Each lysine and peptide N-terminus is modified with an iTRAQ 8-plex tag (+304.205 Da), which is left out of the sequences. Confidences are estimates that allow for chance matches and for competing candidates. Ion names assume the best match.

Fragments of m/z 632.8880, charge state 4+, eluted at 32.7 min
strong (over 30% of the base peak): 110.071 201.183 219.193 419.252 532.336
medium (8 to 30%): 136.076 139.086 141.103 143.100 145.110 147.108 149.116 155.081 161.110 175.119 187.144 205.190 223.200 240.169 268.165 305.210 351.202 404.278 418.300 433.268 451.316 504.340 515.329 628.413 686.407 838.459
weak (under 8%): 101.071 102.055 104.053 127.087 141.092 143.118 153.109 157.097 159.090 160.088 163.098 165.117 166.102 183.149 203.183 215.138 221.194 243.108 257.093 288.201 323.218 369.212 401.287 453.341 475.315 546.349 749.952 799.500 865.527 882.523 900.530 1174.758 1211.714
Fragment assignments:
- y1, 175.119
- y2, 288.201
- y3, 401.287
- y4, 515.329
- y5, 628.413
- y7, 1174.758
- y12++, 865.527
- b1, 419.252
- b2, 532.336
- b4, 686.407
- b5, 799.500
- b6, 900.530
- y10-NH3++, 749.952
- b6-H2O, 882.523
- a2, 504.340
- internal IPG, 268.165
- internal PGIT, 369.212
- immonium Q, 101.071
- whole tag, 305.210
Best hit: NIPGITLQNVNKLNLLR, probability 0.90
Modifications: only the fixed ones | Formula: C99[13C]14H198N32[15N]2O30 | Precursor error: -7.7 ppm | Bond coverage: 11 of 16 | Protein: Ribosomal protein L4 (A0A3Q1FI72) | Protein positions: 223-239 | Organism: Acanthochromis polyacanthus

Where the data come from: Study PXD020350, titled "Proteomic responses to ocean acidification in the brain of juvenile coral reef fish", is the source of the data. Origin (species): Acanthochromis polyacanthus. Experimental condition: material: whole brain; time: juvenile, 5 weeks old; extract: protein, tryptic peptides, SCX fractionated; mixed channels: control and elevated CO2 (short-term, long-term, inter-generational) for sensitive and tolerant parental phenotypes. Proteins were digested with trypsin. Acquisition was done on Q Exactive HF.